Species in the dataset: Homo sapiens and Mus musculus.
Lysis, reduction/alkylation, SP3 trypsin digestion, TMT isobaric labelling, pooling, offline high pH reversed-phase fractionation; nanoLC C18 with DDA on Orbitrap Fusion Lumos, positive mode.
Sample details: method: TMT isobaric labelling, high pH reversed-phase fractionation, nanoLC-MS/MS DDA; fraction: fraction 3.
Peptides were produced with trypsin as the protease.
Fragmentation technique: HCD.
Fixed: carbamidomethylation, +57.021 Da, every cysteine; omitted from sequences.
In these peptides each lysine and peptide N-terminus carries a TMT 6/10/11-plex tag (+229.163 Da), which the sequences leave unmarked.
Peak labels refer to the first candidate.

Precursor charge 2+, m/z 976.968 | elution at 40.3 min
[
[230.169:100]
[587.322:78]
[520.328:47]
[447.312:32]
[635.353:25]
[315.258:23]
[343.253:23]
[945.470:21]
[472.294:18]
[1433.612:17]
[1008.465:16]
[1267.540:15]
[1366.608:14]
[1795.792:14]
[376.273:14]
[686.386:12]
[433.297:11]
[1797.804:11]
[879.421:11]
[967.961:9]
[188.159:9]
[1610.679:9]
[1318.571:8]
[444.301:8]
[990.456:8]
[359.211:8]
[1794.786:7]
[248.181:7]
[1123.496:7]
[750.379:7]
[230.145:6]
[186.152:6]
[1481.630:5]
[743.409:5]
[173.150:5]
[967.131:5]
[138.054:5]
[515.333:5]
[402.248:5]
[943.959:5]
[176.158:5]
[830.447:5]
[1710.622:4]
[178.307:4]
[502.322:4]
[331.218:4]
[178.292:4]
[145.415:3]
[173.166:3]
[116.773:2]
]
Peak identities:
376.273  y1
433.297  y2
520.328  y3
635.353  y4
750.379  y5
879.421  y6
1008.465  y7
1123.496  y8
1267.540  y10
1366.608  y11
1481.630  y12
1610.679  y13
343.253  b1
472.294  b2
587.322  b3
686.386  b4
743.409  b5
830.447  b6
945.470  b7
1318.571  b10
1433.612  b11
502.322  y3-H2O
990.456  y7-H2O
315.258  a1
444.301  a2
967.961  prec-H2O^2+
230.169  intact tag
Best match: IEDVGSDEEDDSGK
How sure: very strong, 99%
Theoretical neutral mass: 1951.9264 Da
Share of listed intensity explained: 77%
Backbone bonds with an ion: 13 of 13
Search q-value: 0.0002
Observed mass: 1951.921 Da